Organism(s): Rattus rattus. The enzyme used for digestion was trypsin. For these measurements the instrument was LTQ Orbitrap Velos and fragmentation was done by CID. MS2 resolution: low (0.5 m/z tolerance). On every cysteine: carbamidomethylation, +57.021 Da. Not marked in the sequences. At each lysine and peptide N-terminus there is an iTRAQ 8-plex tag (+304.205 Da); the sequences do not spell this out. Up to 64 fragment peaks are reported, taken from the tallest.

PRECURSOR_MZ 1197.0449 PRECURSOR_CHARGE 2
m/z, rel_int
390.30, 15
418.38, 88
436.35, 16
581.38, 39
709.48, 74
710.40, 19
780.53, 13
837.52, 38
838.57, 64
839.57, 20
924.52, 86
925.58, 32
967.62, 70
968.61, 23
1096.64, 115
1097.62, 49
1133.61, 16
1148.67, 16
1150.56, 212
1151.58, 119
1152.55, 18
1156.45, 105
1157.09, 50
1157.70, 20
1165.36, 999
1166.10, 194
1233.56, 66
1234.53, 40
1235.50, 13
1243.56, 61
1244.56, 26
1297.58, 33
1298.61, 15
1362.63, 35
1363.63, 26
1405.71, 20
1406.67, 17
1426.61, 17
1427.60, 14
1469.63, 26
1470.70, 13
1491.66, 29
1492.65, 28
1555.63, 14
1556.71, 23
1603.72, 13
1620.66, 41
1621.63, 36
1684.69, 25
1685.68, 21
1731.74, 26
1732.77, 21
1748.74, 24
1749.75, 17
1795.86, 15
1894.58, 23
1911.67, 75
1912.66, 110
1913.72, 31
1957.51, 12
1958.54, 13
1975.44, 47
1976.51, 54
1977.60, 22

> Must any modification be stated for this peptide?
Yes. To report: oxidation on M7.

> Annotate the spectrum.
436.35 -> y3 +FNR, 780.53 -> y7, 837.52 -> y8 +G, 924.52 -> y9 +S, 1150.56 -> y11 +PE, 1297.58 -> y12 +M[Oxidation], 1684.69 -> y15 +EEE, 418.38 -> b1 +I, 581.38 -> b2 +Y, 838.57 -> b4 +QE, 967.62 -> b5 +E, 1096.64 -> b6 +E, 1243.56 -> b7 +M[Oxidation], 1469.63 -> b9 +PE, 1556.71 -> b10 +S, 1133.61 -> y11-NH3, 839.57 -> b4 iso1, 925.58 -> y9 iso1, 968.61 -> b5 iso1, 1097.62 -> b6 iso1, 1151.58 -> y11 iso1, 1244.56 -> b7 iso1, 1298.61 -> y12 iso1, 1470.70 -> b9 iso1, 1685.68 -> y15 iso1

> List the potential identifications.
IYQEEEM[Oxidation]PESGAGSEFNR
Confidence in the match: 99%